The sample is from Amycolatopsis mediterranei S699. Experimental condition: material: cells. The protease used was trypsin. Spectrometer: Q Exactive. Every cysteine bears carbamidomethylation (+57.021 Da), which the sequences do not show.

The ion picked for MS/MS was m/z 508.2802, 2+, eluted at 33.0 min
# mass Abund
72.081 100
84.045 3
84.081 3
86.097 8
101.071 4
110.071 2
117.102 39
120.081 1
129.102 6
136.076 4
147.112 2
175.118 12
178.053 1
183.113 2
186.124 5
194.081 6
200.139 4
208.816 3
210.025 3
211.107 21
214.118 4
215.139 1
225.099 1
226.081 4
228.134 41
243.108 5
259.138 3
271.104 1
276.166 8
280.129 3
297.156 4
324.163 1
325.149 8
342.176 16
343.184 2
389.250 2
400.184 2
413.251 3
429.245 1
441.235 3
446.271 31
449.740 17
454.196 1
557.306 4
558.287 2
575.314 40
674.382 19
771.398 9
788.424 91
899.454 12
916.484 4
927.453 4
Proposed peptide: VQNVEGITR (prob. 0.99)
Monoisotopic mass: 1014.5458 Da
Error: +0.0 ppm
Bonds covered: 8 of 8
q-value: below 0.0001
Species: Amycolatopsis mediterranei
Measured neutral mass: 1014.546 Da
Assignments:
mz,ion
175.118,y1 +R
276.166,y2 +T
389.250,y3 +I
446.271,y4 +G
575.314,y5 +E
674.382,y6 +V
788.424,y7 +N
916.484,y8 +Q
228.134,b2 +VQ
342.176,b3 +N
259.138,y2-NH3
429.245,y4-NH3
557.306,y5-H2O
558.287,y5-NH3
771.398,y7-NH3
899.454,y8-NH3
449.740,y8-H2O++
211.107,b2-NH3
324.163,b3-H2O
325.149,b3-NH3
200.139,a2
186.124,NV-CO internal
214.118,NV internal
215.139,IT internal
243.108,QN internal
400.184,NVEG internal
72.081,Imm-V
84.045,Imm-E-H2O
86.097,Imm-L/I
101.071,Imm-Q